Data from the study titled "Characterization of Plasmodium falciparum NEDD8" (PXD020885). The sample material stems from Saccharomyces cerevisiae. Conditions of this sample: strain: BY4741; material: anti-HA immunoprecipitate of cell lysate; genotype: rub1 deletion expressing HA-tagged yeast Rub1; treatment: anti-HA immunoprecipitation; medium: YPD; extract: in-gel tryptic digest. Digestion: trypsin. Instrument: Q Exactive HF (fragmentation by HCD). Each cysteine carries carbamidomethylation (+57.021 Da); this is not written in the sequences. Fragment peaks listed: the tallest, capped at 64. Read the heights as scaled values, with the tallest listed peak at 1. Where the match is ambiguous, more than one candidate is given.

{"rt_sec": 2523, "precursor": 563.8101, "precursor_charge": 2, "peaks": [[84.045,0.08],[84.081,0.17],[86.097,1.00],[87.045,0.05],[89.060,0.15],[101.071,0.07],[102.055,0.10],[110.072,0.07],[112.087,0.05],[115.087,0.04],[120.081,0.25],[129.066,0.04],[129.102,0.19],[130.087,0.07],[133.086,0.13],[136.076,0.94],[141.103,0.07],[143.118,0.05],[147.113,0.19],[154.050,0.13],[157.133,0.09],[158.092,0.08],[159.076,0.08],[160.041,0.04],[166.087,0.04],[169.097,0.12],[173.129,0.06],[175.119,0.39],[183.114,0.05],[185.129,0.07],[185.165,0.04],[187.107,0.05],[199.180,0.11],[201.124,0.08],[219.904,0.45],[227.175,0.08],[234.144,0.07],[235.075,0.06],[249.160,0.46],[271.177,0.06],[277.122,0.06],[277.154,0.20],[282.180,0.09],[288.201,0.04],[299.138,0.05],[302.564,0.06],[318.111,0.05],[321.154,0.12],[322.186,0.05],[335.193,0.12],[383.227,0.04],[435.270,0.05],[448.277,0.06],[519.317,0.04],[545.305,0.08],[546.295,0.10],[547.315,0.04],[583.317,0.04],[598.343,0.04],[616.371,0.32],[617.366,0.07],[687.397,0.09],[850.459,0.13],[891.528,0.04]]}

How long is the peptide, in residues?
Number of residues: 10.

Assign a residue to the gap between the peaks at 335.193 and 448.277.
The gap is 113.084, which matches leucine or isoleucine (L/I), residue mass 113.084.

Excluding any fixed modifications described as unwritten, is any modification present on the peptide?
None to report.

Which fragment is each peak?
ion	m/z
y1	147.113
y2	234.144
y3	335.193
y4	448.277
y5	519.317
y6	616.371
y7	687.397
y8	850.459
b2	277.154
y1-H2O	129.102
y1-NH3	130.087
a2	249.160
internal AP-CO	141.103
internal AL-CO	157.133
internal AP	169.097
internal AL	185.129
internal PAL	282.180
internal PALT	383.227
immonium K-NH3	84.081
immonium L/I	86.097
immonium Y	136.076

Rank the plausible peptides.
LYYAPALTSK - near certain, 99%

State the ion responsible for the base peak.
The signal at m/z 86.097 corresponds to immonium L/I, namely the immonium ion of leucine or isoleucine.

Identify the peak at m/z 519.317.
The peak at m/z 519.317 is y5: the last 5 residues (ALTSK), charge 1+.